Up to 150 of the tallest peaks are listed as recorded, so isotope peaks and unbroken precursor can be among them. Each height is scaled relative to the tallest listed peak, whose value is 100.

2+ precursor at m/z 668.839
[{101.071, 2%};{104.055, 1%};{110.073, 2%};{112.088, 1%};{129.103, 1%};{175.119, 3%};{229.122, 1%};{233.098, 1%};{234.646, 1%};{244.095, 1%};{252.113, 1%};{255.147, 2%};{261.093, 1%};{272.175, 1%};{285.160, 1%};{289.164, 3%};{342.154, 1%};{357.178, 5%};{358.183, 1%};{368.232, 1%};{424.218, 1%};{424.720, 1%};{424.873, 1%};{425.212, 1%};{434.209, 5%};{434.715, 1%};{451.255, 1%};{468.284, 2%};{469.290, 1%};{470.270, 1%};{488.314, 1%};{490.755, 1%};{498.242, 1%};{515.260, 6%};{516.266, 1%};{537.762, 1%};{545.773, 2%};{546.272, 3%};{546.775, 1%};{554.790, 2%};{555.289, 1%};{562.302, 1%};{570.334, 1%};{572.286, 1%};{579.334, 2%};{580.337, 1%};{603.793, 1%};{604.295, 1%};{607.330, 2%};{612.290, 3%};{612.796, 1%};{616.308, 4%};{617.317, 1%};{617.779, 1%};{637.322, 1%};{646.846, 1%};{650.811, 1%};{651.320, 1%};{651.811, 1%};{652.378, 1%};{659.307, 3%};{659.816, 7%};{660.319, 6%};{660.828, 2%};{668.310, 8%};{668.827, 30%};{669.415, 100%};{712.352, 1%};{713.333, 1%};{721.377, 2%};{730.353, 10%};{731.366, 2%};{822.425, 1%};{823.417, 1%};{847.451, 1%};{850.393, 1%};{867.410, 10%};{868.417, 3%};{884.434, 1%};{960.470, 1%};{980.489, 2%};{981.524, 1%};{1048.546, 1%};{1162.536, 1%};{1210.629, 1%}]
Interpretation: LDQLHNTPENR - almost certain
Cleavages seen: 9 of 10 | From protein: Bacterial extracellular solute-binding protein (DEACI_1310, A0A8S0XVX2) | Position in protein: 384-394
Matched peaks: [(730.353, "y6"), (867.410, "y7"), (659.816, "prec-H2O++"), (660.319, "prec-H2O++ isotope"), (515.260, "y4"), (357.178, "b3"), (434.209, "y7++"), (616.308, "y5"), (868.417, "y7 isotope"), (546.272, "y9-NH3++"), (289.164, "y2"), (612.290, "y10++"), (175.119, "y1"), (980.489, "y8"), (545.773, "y9-H2O++"), (101.071, "Imm-Q"), (607.330, "b5"), (721.377, "b6"), (110.073, "Imm-H"), (554.790, "y9++"), (434.715, "y7++ isotope"), (822.425, "b7"), (617.317, "y5 isotope"), (229.122, "b2"), (490.755, "y8++"), (612.796, "y10++ isotope"), (603.793, "y10-NH3++"), (244.095, "int DQ"), (850.393, "y7-NH3"), (555.289, "y9++ isotope"), (425.212, "y7-H2O++"), (713.333, "y6-NH3"), (516.266, "y4 isotope"), (470.270, "b4"), (358.183, "b3 isotope"), (546.775, "y9-NH3++ isotope"), (1162.536, "b10"), (252.113, "int HN"), (712.352, "y6-H2O"), (112.088, "Imm-R-NH3"), (604.295, "y10-NH3++ isotope"), (498.242, "y4-NH3")]

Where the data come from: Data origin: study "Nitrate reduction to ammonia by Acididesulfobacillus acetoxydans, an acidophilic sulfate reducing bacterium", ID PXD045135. The analysed material came from Acididesulfobacillus acetoxydans. Recorded for this sample: strain: DSM 29876; material: cells; medium: anoxic basal medium with glycerol and yeast extract; time: mid-exponential phase; treatment: sulfate as electron acceptor (20 mM sulfate). Proteins were cut into peptides with trypsin. The mass spectrometer used was Orbitrap Exploris 480, with HCD as the fragmentation method.